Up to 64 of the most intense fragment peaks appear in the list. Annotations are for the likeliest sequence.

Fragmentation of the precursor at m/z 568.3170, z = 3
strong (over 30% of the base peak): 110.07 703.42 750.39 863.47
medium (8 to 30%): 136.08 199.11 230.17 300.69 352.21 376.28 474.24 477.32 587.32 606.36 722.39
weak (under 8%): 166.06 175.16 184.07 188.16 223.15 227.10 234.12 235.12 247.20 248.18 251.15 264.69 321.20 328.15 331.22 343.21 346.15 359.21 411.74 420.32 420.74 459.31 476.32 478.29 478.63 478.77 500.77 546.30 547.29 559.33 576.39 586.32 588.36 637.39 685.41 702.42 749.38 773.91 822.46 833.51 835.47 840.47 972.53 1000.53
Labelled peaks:
y1: 376.28
y2: 477.32
y3: 606.36
y4: 703.42
y4^2: 352.21
y5: 840.47
y5^2: 420.74
b1: 359.21
b2: 474.24
b3: 587.32
b4: 750.39
b5: 863.47
b6: 1000.53
b6^2: 500.77
y2-H2O: 459.31
y3-H2O: 588.36
y4-H2O: 685.41
y4-H2O^2: 343.21
y5-H2O: 822.46
y5-H2O^2: 411.74
a1: 331.22
a3: 559.33
a4: 722.39
a5: 835.47
a6: 972.53
int. PE-CO: 199.11
int. IH-CO: 223.15
int. PE: 227.10
int. HP: 235.12
int. IH: 251.15
int. PET: 328.15
immonium H: 110.07
immonium Y: 136.08
tag ion: 230.17
Top candidate: (tmt)-EDIYIHPETK(tmt)
Probability correct: 99%
Calculated monoisotopic mass: 1701.9343 Da
Precursor error: -3.0 ppm
Bonds covered: 9 of 9
From protein: DNA-directed RNA polymerase II subunit RPB9, putative (PF3D7_0110400, Q8I241)
Organism: Plasmodium falciparum
Neutral mass: 1701.929 Da

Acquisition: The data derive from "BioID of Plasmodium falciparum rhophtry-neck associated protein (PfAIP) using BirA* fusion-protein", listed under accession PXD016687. organism=Plasmodium falciparum. Peptides were generated by digestion with trypsin.